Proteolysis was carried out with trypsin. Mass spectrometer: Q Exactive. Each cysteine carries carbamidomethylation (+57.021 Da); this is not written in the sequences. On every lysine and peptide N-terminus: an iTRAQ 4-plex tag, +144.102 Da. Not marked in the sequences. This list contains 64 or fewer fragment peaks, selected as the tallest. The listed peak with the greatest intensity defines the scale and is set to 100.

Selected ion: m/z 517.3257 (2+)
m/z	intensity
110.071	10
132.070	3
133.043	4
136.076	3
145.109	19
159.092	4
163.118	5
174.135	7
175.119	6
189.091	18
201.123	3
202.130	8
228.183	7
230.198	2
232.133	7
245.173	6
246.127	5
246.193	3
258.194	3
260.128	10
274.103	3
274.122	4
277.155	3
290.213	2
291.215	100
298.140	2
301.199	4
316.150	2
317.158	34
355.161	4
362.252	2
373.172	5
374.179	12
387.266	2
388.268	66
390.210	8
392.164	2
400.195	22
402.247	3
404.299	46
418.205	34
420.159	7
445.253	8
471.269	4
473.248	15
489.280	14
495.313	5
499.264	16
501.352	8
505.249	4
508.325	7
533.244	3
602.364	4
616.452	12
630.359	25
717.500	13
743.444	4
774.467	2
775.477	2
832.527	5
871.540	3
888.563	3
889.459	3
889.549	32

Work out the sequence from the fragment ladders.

With a charge of 2+, the precursor at m/z 517.3257 amounts to 1032.637 Da as a neutral molecule.

With water plus a proton (19.018) as the starting point, the y ladder from the C-terminus reads:
y1 291.215: +272.197 = K(+144.10)
y2 404.299: +113.084 = L/I
y4 616.452: +212.153 = tentatively L/I + V, order unknown
y5 717.500: +101.048 = T
y6 832.527: +115.027 = D
Gap between the last y ion and the whole peptide (MH+): 201.12 = G with the terminal +144.10

Reading from the N-terminal end, the b series starts at a proton (1.007):
b1 202.130: +201.123 = G with the terminal +144.10
b2 317.158: +115.028 = D
b3 418.205: +101.047 = T
b5 630.359: +212.154 = tentatively L/I + V, order unknown
b6 743.444: +113.085 = L/I
What is left from the last b ion to MH+ less water: 272.19 = K(+144.10)

So far the sequence reads GDT[212.154]LK, with masses in place of the unread parts. Each L may be isoleucine.

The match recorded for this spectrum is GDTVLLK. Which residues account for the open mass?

The gap of 212.154 is VL, calculated 212.152.
The whole peptide comes to 1032.642 Da, against 1032.637 measured.

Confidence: 95%
Matched peaks: y1 at 291.215 | y2 at 404.299 | y4 at 616.452 | y5 at 717.500 | y6 at 832.527 | b1 at 202.130 | b2 at 317.158 | b3 at 418.205 | b5 at 630.359 | b6 at 743.444 | b3-H2O at 400.195 | b4-H2O at 499.264 | a1 at 174.135 | a3 at 390.210 | a5 at 602.364 | precursor-H2O^2+ at 508.325 | internal TV at 201.123 | internal DTV-H2O at 298.140 | internal DTV at 316.150 | whole tag at 145.109